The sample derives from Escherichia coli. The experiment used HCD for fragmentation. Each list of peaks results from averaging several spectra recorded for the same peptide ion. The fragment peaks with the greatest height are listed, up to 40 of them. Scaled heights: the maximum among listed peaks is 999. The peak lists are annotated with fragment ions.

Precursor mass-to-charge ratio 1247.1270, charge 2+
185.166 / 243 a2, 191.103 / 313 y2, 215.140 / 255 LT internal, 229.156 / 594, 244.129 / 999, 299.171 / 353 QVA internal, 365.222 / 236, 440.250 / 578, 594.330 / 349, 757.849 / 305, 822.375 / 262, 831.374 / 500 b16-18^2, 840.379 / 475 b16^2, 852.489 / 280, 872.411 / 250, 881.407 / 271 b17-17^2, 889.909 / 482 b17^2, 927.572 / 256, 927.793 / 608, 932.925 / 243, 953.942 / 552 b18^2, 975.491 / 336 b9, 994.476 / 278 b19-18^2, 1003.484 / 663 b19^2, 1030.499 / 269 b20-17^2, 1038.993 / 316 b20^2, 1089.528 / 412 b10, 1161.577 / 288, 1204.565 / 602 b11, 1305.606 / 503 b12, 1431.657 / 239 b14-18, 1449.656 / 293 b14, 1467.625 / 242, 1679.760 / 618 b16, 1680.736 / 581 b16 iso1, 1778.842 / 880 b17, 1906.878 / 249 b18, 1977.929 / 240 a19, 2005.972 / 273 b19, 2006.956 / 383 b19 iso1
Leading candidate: IVSEFGRDANDTGSTEVQVALLTA
How sure: 0.90
PTMs: none
Intensity explained: 66%
Bonds covered: 11 of 23
Source protein: Small ribosomal subunit protein uS15 (rpsO, P0ADZ4)
Residues: 11-34
Protein's organism: Escherichia coli
Order not shown by the fragments: I1-A9, G13-S14, T15-E16, T23-A24